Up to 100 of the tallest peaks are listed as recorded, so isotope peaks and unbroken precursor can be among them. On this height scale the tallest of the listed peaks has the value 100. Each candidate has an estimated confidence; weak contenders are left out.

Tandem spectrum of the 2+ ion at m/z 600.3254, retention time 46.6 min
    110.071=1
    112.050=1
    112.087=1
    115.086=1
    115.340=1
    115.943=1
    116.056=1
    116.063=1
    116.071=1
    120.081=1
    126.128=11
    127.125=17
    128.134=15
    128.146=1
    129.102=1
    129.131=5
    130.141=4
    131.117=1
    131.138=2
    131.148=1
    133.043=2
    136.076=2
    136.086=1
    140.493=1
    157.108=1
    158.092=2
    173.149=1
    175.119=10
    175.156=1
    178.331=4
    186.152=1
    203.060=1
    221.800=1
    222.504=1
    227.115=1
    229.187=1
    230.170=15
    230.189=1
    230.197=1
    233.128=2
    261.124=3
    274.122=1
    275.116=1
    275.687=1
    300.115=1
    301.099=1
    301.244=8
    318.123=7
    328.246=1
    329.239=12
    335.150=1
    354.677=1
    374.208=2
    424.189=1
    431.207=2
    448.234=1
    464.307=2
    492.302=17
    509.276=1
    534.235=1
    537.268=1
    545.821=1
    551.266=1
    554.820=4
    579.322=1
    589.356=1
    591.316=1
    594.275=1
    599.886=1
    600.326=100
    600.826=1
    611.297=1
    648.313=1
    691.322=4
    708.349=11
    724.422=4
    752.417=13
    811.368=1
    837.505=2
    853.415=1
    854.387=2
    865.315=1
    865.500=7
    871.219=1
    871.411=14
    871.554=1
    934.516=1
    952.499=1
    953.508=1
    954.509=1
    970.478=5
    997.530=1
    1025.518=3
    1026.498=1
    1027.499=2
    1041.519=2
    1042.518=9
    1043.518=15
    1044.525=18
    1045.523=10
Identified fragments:
112.09: R-NH3 immonium
126.13: reporter
127.13: reporter
128.13: reporter
129.13: reporter
130.14: reporter
131.14: reporter
131.15: reporter
133.04: C(cam) immonium
136.08: Y immonium
157.11: y1-H2O
158.09: y1-NH3
175.12: y1
230.17: intact tag
233.13: int(YP-CO)
261.12: int(YP)
274.12: int(LC[+57.0215])
301.24: a1
318.12: y2-NH3
329.24: b1
335.15: y2
354.68: y5^2+
374.21: int(PYL)
424.19: int(YPY)
431.21: y3-NH3
448.23: y3
464.31: a2
492.30: b2
534.24: int(PYLC[+57.0215])
537.27: int(YPYL)
589.36: b3
591.32: precursor-H2O^2+
594.28: y4-NH3
600.33: precursor^2+
600.83: precursor^2+ isotope
611.30: y4
691.32: y5-NH3
708.35: y5
724.42: a4
752.42: b4
837.51: a5
854.39: y6-NH3
865.50: b5
871.41: y6
Peptide: [+229.1629]-VYPYLC[+57.0215]R [confident]
Calculated mass: 1198.6372 Da; Error: -0.8 ppm; Explained intensity: 76%; Cleavages seen: 6 of 6; Protein match: DNA replication licensing factor MCM6 (MCM6, Q14566); Protein positions: 86-92; Organism: Homo sapiens; Precursor neutral mass: 1198.636 Da

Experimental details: Material from Homo sapiens was analysed. The peptides result from digestion with trypsin. Instrument and fragmentation method: Orbitrap Fusion Lumos, HCD.